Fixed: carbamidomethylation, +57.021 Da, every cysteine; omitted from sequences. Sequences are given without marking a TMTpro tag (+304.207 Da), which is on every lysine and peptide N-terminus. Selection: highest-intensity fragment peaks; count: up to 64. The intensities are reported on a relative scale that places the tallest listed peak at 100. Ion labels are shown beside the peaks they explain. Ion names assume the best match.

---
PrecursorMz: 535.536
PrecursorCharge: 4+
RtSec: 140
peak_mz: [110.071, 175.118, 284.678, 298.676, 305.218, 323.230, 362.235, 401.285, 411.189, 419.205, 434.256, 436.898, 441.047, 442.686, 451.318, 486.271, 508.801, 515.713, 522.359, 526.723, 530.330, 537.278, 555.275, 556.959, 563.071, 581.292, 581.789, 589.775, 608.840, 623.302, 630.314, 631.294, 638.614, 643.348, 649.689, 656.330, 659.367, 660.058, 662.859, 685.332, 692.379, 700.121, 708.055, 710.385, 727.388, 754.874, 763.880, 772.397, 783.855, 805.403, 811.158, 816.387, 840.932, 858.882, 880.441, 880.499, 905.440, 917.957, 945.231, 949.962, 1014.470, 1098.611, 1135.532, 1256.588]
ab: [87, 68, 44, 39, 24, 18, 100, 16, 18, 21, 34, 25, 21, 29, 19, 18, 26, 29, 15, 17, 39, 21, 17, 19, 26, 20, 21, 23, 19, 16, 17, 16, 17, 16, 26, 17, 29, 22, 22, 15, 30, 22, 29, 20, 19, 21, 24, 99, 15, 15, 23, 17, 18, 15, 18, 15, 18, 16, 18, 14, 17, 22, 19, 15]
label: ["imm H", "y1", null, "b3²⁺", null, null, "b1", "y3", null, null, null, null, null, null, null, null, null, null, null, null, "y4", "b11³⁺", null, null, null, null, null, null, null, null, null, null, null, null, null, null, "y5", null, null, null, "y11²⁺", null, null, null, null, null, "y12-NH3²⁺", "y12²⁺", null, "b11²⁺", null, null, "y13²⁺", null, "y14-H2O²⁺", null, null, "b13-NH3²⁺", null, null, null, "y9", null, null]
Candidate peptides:
* GPHCERPLTQEELLR	firm
Elemental formula: C85[13C]7H152N26[15N]2O28S | Calculated mass: 2138.1227 Da | Cleavages seen: 9 of 14 | Precursor neutral mass: 2138.115 Da | Order taken from the database: E5-R6, P7-Q10

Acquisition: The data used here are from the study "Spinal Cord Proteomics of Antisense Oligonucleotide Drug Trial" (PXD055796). Origin (species): Homo sapiens. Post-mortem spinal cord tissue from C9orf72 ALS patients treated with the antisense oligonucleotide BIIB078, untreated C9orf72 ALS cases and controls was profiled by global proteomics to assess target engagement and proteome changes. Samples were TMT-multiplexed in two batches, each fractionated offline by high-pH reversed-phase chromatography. Sample conditions: run type: fraction series; material: spinal cord tissue; extract: high-pH reversed-phase peptide fraction; fraction: 54. Proteolysis: trypsin. MS instrument: Orbitrap Astral | fragmentation: HCD.